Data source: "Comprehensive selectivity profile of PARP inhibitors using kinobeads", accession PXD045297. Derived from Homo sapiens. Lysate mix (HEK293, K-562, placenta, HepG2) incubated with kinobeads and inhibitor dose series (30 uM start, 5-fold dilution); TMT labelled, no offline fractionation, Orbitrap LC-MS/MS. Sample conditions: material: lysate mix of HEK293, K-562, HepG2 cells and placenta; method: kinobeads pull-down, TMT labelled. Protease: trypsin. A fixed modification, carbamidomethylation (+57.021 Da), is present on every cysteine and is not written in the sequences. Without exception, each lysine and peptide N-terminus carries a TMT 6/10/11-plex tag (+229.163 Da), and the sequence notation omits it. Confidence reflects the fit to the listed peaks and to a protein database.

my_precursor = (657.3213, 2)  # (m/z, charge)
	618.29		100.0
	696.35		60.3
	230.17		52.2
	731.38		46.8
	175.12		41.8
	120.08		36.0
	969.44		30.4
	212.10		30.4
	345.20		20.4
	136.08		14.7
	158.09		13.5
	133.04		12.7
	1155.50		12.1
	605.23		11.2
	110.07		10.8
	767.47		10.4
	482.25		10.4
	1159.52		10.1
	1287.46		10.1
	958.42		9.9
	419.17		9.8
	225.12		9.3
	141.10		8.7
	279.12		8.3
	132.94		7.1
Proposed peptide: DTGDIFCTR (confidence 95%)
Calculated mass: 1312.6284 Da
Mass error: -0.3 ppm
Cleavages seen: 4 of 8
From protein: Desmocollin-1 (DSC1, Q08554)
Location: 190-198
Organism: Homo sapiens
Neutral mass: 1312.628 Da
Stretches of unproven order: T2-D4, F6-T8
Fragment assignments: 120.08 (F immonium), 133.04 (C(cam) immonium), 158.09 (y1-NH3), 175.12 (y1), 230.17 (whole tag), 345.20 (b1), 419.17 (y3-NH3), 618.29 (b4), 696.35 (y5), 731.38 (b5), 969.44 (y8)